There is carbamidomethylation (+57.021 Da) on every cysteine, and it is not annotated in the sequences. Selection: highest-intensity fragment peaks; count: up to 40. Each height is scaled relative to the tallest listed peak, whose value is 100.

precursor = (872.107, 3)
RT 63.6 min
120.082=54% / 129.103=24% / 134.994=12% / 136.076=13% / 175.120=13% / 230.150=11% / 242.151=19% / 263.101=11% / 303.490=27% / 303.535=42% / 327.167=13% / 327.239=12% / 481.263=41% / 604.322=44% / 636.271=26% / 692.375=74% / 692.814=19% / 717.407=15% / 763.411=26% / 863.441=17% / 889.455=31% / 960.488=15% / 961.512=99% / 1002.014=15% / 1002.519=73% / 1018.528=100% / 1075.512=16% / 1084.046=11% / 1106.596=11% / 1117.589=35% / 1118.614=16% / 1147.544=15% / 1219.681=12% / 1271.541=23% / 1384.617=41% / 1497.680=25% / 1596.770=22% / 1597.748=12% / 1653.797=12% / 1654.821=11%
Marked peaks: y1 +R at 175.120, y6 at 692.375, y7 +A at 763.411, y9 +PT at 961.512, y9²⁺ at 481.263, y10 +G at 1018.528, y11 +V at 1117.589, b2 +DF at 263.101, b10 at 1271.541, b10²⁺ at 636.271, b11 +L at 1384.617, b11²⁺ at 692.814, b13 +IV at 1596.770, b14 +G at 1653.797, internal GPTA at 327.167, imm. F at 120.082
Best candidate: DFDQAFERFDLIVGPTAPTTAFR 0.90
Monoisotopic mass: 2613.2864 Da
Explained intensity: 55%
Cleavages seen: 9 of 22
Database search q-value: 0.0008
Residues the ladder does not order: D1-F2, D3-D10, P15-T16, P18-F22

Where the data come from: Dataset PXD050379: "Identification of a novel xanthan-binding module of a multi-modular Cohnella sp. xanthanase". Sampled organism(s): Cohnella sp. Conditions of this sample: strain: 56 VKM B-36720; genome: JAZDQE000000000; material: culture supernatant (secretome); extract: in-gel tryptic digest. The peptides come from proteins digested with trypsin. The instrument was Q Exactive HF, and the fragmentation method was HCD.